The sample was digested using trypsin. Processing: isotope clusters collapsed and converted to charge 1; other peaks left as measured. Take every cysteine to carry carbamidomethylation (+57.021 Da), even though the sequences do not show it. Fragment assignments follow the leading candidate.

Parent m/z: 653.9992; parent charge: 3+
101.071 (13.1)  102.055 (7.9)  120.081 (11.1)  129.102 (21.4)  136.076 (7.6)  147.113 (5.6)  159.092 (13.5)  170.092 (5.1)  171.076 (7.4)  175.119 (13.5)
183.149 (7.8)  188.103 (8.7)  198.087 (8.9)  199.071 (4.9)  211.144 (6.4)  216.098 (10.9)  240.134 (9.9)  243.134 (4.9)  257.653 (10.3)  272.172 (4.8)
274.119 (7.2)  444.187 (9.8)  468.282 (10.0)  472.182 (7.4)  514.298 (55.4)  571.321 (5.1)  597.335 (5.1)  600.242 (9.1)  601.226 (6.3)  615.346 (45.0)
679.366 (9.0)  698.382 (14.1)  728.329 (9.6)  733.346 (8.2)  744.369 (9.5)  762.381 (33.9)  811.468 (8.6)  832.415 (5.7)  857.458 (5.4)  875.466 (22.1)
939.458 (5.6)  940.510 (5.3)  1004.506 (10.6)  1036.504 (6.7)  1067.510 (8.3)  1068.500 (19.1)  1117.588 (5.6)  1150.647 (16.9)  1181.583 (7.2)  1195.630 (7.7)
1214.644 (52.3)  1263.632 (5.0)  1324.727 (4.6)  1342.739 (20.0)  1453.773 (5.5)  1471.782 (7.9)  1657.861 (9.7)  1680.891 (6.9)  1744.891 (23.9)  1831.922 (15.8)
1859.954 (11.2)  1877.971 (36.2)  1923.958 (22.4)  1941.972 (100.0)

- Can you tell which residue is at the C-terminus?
  Arginine, i.e. R.

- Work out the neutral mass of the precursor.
  1958.976 Da [(m/z − 1.00728) × 3].

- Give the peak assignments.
  175.119 = y1 +R; 514.298 = y4 +PLE; 257.653 = y4++; 615.346 = y5 +T; 762.381 = y6 +M(ox); 875.466 = y7 +L; 1004.506 = y8 +E; 1117.588 = y9 +L; 1214.644 = y10 +P; 1342.739 = y11 +K; 1471.782 = y12 +E; 1657.861 = y13 +W; 1744.891 = y14 +S; 1831.922 = y15 +S; 216.098 = b2 +QS; 597.335 = y5-H2O; 698.382 = y6-CH4SO; 744.369 = y6-H2O; 811.468 = y7-CH4SO; 857.458 = y7-H2O; 940.510 = y8-CH4SO; 1150.647 = y10-CH4SO; 1324.727 = y11-H2O; 1453.773 = y12-H2O; 1680.891 = y14-CH4SO; 198.087 = b2-H2O; 199.071 = b2-NH3; 472.182 = b4-NH3; 600.242 = b5-H2O; 601.226 = b5-NH3; 728.329 = b6-H2O; 939.458 = b8-NH3; 1067.510 = b9-H2O; 1068.500 = b9-NH3; 1181.583 = b10-NH3; 101.071 = a1; 188.103 = a2; 183.149 = int(PL-CO); 211.144 = int(PL); 243.134 = int(LE); 274.119 = int(SW); 468.282 = int(EKPL); 102.055 = imm. E; 159.092 = imm. W

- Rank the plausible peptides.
  QSSWEKPLELM(ox)TPLER
Match probability: 99%

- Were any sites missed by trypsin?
  Count: 0.

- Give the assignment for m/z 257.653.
  m/z 257.653 is y4++: the last 4 residues (PLER), charge 2+.